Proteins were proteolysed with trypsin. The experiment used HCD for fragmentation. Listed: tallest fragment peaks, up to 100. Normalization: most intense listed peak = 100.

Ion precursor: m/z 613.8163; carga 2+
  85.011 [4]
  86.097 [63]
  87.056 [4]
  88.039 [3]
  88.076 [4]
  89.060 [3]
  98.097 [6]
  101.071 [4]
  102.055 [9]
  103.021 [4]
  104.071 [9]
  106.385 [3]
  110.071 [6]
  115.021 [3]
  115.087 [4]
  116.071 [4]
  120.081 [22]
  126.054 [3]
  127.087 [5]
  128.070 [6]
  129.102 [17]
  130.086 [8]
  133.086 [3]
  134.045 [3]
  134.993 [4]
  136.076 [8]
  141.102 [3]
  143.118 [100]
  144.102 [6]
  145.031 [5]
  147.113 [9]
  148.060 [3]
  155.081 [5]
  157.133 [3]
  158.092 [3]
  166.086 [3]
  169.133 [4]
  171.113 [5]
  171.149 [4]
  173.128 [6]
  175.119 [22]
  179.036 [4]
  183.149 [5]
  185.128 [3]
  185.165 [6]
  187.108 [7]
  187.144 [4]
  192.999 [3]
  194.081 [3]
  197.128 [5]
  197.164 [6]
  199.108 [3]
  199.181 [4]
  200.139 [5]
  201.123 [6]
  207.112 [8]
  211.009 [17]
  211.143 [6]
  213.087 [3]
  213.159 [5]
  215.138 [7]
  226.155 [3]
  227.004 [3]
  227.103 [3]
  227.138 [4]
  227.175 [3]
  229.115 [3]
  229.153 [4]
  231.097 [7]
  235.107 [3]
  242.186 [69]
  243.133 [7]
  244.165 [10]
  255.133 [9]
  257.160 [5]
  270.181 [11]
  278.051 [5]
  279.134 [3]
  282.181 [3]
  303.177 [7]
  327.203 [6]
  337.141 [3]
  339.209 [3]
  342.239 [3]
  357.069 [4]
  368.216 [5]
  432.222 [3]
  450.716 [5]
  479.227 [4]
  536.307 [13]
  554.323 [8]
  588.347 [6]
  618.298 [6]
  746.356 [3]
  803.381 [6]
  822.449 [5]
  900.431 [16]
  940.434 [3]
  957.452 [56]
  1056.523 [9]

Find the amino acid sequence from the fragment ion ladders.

The neutral mass of the precursor (m/z 613.8163, 2+) is 1225.618 Da.

From the C-terminus, the y series, with water plus one proton (19.018) as its origin:
y1 175.119: +156.101 = R
y? 303.177: +128.058 = possibly Q, or A + G (order not shown)
y? 432.222: +129.045 = E
y? 618.298: +186.076 = W
y? 746.356: +128.058 = Q
y? 803.381: +57.025 = G
y? 900.431: +97.050 = P
y? 957.452: +57.021 = G
y? 1056.523: +99.071 = V
MH+ minus the last y ion: 170.10 = L/I with the terminal +57.02

b series | from N-terminus | start H+ (1.007):
b1 171.113: +170.106 = L/I with the terminal +57.02
b2 270.181: +99.068 = V
b3 327.203: +57.022 = G

What the steps support is [Carbamidomethyl]-LVGPGQWE(128.058 Da)R; they leave the rest open. L is written for L/I.

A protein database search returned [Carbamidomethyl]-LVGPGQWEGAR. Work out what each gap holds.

GA accounts for the 128.058 gap (calc. 128.059).
Its calculated mass is 1225.620 Da, and the precursor gives 1225.618.

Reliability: fairly confident
Fragment matches:
- 86.097: imm L/I
- 101.071: imm Q
- 102.055: imm E
- 127.087: int GP-28
- 143.118: a1
- 155.081: int GP
- 158.092: y1-17
- 171.113: b1
- 175.119: y1
- 242.186: a2
- 270.181: b2
- 303.177: y3
- 327.203: b3
- 432.222: y4
- 450.716: y8(2+)
- 479.227: y9(2+)
- 618.298: y5
- 746.356: y6
- 803.381: y7
- 900.431: y8
- 957.452: y9
- 1056.523: y10